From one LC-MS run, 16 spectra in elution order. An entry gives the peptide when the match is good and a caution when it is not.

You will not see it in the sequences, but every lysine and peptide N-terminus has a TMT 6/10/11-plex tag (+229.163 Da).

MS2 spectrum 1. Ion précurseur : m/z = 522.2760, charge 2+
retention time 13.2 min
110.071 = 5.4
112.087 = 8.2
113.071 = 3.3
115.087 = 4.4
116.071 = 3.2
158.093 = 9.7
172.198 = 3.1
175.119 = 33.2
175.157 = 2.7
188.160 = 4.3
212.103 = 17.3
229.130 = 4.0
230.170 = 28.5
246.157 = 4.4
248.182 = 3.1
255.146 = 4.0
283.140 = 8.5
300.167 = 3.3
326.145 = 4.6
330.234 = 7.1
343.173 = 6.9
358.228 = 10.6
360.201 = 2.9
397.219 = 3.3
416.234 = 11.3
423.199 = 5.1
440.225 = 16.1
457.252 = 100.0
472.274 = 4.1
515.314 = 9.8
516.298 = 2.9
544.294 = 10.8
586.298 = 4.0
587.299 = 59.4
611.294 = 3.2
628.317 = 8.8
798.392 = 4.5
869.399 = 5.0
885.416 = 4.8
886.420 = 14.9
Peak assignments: y1 +R (175.119); y2 +A (246.157); y3 +N (360.201); y4 +P (457.252); y4(2+) (229.130); b1 +Q (358.228); b3 +GG (472.274); b4 +D (587.299); b6 +PN (798.392); y1-NH3 (158.093); y3-NH3 (343.173); y4-NH3 (440.225); y6-H2O (611.294); a1 (330.234); int PN (212.103); int PNA (283.140); imm R-NH3 (112.087); tag ion (230.170)
Sequence: QGGDPNAR
Probability: 90%
Explained intensity: 73%
Backbone bonds with an ion: 6 of 7

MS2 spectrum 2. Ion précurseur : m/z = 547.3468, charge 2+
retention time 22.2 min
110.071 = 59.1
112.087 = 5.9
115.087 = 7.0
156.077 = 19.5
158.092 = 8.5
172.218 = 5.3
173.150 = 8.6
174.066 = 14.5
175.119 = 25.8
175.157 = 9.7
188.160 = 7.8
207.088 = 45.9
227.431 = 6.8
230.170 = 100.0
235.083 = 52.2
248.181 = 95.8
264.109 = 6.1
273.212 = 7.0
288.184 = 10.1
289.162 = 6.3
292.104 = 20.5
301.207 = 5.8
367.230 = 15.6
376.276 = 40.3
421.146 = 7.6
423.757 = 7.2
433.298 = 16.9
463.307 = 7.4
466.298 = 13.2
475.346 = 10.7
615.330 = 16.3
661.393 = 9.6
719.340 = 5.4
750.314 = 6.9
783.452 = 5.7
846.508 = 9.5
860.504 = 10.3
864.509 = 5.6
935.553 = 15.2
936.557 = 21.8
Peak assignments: none made
Sequence: unidentified

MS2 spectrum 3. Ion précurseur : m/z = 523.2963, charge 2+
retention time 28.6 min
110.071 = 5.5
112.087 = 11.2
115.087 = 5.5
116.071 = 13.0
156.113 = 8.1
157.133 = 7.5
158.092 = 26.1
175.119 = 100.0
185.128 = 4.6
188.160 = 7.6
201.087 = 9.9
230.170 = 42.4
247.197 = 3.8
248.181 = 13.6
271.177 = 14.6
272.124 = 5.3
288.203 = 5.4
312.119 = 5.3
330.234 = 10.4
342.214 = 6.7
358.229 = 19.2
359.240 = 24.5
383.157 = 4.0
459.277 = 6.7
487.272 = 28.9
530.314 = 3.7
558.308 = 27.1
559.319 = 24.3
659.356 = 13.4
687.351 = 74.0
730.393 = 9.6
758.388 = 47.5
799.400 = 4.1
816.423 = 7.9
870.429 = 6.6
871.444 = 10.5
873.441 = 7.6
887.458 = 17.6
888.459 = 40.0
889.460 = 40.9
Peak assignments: y1 +R (175.119); y2 +L (288.203); y3 +A (359.240); y5 +AE (559.319); b1 +Q (358.229); b2 +E (487.272); b3 +A (558.308); b4 +E (687.351); b5 +A (758.388); y1-NH3 (158.092); y2-NH3 (271.177); y3-NH3 (342.214); a1 (330.234); a2 (459.277); a3 (530.314); a4 (659.356); a5 (730.393); int AL-CO (157.133); int AL (185.128); int EA (201.087); int AEA (272.124); imm R-NH3 (112.087); tag ion (230.170)
Sequence: QEAEALR
Probability: 45%
Other candidates: QEAEAIR - 45%

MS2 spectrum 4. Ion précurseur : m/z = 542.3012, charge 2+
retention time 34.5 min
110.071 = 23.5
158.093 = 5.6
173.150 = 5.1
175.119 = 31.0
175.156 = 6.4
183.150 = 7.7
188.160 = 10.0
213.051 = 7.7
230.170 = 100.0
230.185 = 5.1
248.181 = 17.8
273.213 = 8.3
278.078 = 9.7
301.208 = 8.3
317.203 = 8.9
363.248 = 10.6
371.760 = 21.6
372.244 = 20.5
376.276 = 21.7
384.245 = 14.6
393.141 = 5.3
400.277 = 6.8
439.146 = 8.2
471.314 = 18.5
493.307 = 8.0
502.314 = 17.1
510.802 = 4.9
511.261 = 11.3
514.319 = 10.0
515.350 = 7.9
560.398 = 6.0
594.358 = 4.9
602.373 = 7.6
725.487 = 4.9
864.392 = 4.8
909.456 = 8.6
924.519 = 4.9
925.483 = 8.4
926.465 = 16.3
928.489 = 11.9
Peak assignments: none made
Sequence: unknown

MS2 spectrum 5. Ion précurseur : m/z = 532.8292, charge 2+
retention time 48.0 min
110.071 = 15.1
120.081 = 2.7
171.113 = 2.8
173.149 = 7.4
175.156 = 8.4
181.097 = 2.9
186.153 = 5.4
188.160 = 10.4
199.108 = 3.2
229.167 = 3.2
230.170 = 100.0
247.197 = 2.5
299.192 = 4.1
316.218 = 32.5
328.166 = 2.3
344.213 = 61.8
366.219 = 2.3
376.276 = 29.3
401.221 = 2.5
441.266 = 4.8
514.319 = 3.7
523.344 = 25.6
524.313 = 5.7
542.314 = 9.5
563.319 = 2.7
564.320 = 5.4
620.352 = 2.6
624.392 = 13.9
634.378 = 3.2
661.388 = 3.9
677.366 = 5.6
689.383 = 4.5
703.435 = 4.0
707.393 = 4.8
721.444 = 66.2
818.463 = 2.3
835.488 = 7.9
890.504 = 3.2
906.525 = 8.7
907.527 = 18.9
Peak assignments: none made
Sequence: unidentified

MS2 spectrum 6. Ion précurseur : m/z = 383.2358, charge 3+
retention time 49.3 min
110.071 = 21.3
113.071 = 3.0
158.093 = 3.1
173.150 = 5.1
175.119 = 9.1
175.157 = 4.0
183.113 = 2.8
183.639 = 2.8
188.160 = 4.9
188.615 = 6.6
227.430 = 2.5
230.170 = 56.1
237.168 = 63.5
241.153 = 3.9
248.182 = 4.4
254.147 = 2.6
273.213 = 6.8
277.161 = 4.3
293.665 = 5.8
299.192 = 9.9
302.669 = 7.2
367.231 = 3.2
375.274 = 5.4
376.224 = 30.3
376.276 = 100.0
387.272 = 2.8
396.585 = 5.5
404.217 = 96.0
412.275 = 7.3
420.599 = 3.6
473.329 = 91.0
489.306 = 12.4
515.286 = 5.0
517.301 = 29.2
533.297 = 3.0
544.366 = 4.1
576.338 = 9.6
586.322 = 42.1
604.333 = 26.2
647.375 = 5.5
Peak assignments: y1 +K (376.276); y2 +P (473.329); y2(2+) (237.168); y3 +A (544.366); b4 (604.333); b4-H2O (586.322); a4 (576.338); tag ion (230.170)
Sequence: GGIM[Oxidation]APK
Probability: 25%

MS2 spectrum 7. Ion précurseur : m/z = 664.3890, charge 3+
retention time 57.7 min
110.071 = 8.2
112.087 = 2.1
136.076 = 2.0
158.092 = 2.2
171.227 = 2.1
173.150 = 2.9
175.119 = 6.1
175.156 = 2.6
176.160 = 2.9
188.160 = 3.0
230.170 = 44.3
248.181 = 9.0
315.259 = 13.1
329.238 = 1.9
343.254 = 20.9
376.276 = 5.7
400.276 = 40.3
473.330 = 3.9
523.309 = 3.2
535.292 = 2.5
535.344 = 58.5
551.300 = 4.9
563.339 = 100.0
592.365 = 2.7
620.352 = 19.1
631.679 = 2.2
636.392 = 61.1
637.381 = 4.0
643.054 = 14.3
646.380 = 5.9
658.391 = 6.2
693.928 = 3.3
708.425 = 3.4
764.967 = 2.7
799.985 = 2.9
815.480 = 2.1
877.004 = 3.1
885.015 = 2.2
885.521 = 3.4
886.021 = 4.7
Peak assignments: none made
Sequence: not identified

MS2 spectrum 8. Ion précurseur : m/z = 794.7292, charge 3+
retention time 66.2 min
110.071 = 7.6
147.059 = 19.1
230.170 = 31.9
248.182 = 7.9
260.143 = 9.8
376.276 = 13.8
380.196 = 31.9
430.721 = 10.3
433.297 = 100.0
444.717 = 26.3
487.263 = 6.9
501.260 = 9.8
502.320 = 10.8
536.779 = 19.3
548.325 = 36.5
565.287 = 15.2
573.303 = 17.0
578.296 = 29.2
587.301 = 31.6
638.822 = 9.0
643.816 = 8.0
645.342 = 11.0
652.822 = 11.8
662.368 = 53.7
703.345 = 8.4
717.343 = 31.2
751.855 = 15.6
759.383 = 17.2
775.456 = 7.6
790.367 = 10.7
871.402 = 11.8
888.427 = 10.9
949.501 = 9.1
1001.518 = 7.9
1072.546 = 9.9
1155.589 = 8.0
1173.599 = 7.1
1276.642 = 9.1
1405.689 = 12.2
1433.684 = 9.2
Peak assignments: none made
Sequence: unassigned

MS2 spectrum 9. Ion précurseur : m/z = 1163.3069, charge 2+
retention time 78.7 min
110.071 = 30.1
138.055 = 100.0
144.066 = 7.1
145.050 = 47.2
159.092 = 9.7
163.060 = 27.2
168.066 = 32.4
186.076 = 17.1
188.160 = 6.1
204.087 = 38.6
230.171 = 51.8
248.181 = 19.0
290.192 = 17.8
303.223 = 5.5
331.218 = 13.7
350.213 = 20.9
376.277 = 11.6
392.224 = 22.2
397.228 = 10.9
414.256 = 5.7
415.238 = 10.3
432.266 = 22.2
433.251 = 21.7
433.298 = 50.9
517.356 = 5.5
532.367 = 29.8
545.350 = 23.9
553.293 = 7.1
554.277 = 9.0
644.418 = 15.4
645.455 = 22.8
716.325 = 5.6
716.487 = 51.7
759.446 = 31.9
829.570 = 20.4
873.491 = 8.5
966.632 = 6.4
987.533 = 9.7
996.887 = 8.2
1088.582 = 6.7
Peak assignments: none made
Sequence: unknown

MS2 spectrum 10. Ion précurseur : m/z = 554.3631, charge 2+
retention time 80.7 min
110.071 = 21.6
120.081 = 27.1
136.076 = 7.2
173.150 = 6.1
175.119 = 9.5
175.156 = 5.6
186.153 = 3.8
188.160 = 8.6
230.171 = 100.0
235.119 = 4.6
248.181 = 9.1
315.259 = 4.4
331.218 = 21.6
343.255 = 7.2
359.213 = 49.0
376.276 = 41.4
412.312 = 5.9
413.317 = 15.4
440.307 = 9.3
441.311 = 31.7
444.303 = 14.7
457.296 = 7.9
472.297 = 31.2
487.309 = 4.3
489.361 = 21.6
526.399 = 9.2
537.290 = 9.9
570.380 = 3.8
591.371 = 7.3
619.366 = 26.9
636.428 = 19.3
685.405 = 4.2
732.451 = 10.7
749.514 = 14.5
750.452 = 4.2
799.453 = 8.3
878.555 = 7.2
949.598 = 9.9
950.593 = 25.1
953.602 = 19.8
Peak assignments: none made
Sequence: no peptide assigned

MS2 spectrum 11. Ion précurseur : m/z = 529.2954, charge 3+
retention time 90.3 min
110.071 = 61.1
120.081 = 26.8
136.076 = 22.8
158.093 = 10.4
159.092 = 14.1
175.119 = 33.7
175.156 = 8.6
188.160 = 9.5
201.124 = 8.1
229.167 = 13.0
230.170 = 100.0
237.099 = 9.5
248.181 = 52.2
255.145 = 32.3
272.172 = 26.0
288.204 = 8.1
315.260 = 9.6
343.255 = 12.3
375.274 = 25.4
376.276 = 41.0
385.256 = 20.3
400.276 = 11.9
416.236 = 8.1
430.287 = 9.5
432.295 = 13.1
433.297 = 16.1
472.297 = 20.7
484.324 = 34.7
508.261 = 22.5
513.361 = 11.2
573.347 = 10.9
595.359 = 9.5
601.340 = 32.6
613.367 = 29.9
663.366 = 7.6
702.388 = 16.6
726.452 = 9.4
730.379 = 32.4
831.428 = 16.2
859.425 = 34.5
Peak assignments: none made
Sequence: unassigned

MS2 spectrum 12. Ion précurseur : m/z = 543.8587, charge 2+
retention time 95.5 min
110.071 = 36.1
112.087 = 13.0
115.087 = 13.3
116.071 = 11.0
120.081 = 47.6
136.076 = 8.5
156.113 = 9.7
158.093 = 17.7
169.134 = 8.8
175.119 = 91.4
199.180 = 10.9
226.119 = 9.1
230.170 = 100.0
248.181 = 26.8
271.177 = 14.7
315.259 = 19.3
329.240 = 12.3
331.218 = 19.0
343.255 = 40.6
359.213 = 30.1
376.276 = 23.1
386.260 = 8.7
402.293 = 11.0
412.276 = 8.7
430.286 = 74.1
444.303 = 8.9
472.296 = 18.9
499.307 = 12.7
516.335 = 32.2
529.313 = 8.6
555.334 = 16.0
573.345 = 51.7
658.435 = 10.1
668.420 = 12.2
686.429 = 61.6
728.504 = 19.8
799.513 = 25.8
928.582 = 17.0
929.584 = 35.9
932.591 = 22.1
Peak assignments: y1 +R (175.119); y6 (728.504); b1 +E (359.213); b2 +I (472.296); b3 +T (573.345); b4 +L (686.429); b5 +L (799.513); y1-NH3 (158.093); y2-NH3 (271.177); b3-H2O (555.334); b4-H2O (668.420); a1 (331.218); a2 (444.303); a4 (658.435); imm R-NH3 (112.087); tag ion (230.170)
Sequence: EITLLLR
Probability: 45%
Other candidates: ELTLLLR - 45%

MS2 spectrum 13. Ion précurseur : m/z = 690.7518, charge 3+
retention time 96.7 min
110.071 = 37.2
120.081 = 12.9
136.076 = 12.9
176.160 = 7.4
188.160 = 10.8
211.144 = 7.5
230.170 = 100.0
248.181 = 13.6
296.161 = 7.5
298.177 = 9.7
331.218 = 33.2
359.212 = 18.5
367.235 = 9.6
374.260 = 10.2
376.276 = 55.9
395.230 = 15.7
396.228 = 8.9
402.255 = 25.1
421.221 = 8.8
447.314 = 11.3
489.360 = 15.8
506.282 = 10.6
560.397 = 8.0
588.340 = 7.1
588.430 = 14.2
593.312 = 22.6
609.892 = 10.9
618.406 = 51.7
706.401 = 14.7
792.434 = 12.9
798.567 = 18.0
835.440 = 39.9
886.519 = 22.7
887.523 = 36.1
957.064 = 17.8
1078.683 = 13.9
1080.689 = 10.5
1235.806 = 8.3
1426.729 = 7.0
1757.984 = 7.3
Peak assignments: y1 +K (376.276); y2 +L (489.360); y3 +V (588.430); y5 +PL (798.567); y9 (1235.806); y9(2+) (618.406); b1 +E (359.212); b2 +F (506.282); b3 +S (593.312); b4 +L (706.401); b5 +E (835.440); y9-NH3(2+) (609.892); a1 (331.218); int PL (211.144); imm F (120.081); tag ion (230.170)
Sequence: EFSLEPPSRPLVLK
Probability: 99%
Explained intensity: 57%
Backbone bonds with an ion: 9 of 13

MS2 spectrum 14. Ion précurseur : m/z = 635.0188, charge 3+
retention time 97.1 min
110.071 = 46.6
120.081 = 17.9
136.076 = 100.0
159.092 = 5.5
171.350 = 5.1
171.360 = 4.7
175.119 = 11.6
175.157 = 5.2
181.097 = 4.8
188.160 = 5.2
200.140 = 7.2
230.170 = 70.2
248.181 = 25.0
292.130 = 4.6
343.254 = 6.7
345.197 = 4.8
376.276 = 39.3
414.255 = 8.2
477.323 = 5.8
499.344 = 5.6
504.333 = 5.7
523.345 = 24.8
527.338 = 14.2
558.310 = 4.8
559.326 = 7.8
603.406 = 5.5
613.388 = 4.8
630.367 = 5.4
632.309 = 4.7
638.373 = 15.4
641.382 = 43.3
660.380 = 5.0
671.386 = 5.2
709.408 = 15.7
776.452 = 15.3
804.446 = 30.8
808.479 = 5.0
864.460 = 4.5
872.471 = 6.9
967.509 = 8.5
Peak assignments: none made
Sequence: unidentified

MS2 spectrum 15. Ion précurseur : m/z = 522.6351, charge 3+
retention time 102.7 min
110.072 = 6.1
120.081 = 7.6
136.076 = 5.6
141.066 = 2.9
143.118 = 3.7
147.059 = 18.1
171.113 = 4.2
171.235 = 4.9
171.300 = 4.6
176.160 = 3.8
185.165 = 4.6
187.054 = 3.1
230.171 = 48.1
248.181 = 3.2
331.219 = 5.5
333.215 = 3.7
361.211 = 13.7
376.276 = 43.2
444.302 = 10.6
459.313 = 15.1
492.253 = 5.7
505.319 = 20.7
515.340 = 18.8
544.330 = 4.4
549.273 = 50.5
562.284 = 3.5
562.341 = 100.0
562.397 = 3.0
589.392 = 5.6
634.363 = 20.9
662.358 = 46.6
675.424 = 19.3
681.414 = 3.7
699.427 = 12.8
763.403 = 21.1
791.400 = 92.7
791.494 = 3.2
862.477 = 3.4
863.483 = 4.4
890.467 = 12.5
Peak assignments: none made
Sequence: no confident match
Several fragments fit a peptide of similar m/z: MMGLEVLGEK/3 at m/z 522.30, with y1 (376.276); b2 (492.253); y2 (505.319); b3 (549.273); y3 (562.341); b4 (662.358); y4 (675.424); b5 (791.400); b6 (890.467)

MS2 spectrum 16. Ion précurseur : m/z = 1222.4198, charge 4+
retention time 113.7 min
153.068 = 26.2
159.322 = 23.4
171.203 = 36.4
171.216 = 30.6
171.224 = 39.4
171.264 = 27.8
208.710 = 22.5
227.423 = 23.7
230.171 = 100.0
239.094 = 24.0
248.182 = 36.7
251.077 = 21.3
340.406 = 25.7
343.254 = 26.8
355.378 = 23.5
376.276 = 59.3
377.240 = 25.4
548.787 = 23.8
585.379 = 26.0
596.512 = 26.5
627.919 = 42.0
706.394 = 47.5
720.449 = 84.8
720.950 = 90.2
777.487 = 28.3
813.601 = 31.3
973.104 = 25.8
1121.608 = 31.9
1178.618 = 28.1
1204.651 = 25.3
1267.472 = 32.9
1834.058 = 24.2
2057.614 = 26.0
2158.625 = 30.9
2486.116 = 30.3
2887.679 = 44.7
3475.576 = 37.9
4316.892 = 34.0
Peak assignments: none made
Sequence: unidentified

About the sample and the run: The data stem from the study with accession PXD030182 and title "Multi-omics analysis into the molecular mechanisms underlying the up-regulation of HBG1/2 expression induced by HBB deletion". The sample comes from Homo sapiens. Experimental condition: strain: HUDEP2; material: cells; mixed conditions: wild type and HBB knockout. Peptides were produced with trypsin as the protease. Spectra were acquired by HCD fragmentation; the instrument was LTQ Orbitrap.